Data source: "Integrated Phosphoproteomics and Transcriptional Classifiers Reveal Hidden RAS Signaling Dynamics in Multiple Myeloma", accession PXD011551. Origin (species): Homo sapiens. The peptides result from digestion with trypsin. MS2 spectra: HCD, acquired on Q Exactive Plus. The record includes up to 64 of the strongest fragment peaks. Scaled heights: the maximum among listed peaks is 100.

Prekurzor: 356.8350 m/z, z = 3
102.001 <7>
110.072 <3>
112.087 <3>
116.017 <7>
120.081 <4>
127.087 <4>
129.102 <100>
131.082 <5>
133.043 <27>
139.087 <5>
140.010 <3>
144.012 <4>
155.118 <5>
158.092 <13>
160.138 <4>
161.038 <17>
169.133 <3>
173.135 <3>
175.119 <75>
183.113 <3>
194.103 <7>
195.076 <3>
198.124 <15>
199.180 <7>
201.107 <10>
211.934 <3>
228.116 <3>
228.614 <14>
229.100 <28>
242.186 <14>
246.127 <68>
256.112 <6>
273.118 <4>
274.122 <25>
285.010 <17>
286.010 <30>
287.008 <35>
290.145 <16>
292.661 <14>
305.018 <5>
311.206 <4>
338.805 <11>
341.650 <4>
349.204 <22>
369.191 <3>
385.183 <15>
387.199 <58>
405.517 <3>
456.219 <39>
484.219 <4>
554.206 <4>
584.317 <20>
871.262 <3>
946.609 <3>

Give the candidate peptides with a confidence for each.
C[+57.0215]LIKS[+79.9663]PDR [firm]

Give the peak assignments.
imm R-NH3 = 112.087, a_1 = 133.043, y_1-NH3 = 158.092, y_1 = 175.119, y_3(2+) = 194.103, y_4-H3PO4(2+) = 228.614, internal IK = 242.186, a_2 = 246.127, b_2-H2O = 256.112, y_2-NH3 = 273.118, b_2 = 274.122, y_2 = 290.145, b_5-H3PO4(2+) = 292.661, b_5(2+) = 341.650, y_6-H3PO4(2+) = 349.204, b_3-H2O = 369.191, y_4-H3PO4 = 456.219, b_5-H3PO4 = 584.317

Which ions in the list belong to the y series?
y1, y2 and y3.